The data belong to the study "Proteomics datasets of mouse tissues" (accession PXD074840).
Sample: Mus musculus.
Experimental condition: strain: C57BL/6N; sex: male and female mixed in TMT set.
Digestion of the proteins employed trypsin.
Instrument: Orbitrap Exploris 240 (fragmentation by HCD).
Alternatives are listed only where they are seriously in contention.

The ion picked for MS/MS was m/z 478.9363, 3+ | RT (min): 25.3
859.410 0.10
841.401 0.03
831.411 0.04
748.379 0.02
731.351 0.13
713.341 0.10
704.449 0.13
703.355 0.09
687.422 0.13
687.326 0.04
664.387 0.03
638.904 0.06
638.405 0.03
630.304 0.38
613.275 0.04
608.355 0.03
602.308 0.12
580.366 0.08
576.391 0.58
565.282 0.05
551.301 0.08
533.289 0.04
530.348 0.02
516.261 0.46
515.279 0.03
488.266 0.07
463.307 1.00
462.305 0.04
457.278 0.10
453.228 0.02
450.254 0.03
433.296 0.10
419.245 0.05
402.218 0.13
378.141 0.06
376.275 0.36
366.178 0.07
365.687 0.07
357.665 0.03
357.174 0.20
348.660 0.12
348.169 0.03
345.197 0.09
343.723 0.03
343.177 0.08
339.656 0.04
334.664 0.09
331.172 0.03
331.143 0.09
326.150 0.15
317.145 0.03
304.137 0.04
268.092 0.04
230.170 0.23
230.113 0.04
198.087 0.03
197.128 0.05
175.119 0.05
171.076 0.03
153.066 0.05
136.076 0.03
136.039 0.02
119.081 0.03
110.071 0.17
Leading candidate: [TMT6plex]-DGNNTQLSK[TMT6plex] (secure, 99%)
Calculated monoisotopic mass: 1433.7880 Da; Mass error: -0.6 ppm; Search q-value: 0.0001; Species: Mus musculus; Neutral mass: 1433.787 Da
Peaks accounted for: 230.11 -> int. TQ | 230.17 -> whole tag | 343.72 -> y4-H2O 2+ | 345.20 -> b1 | 376.28 -> y1 | 402.22 -> b2 | 463.31 -> y2 | 488.27 -> a3 | 516.26 -> b3 | 576.39 -> y3 | 602.31 -> a4 | 613.28 -> b4-NH3 | 630.30 -> b4 | 687.42 -> y4-NH3 | 703.36 -> a5 | 704.45 -> y4 | 713.34 -> b5-H2O | 731.35 -> b5 | 831.41 -> a6 | 841.40 -> b6-H2O | 859.41 -> b6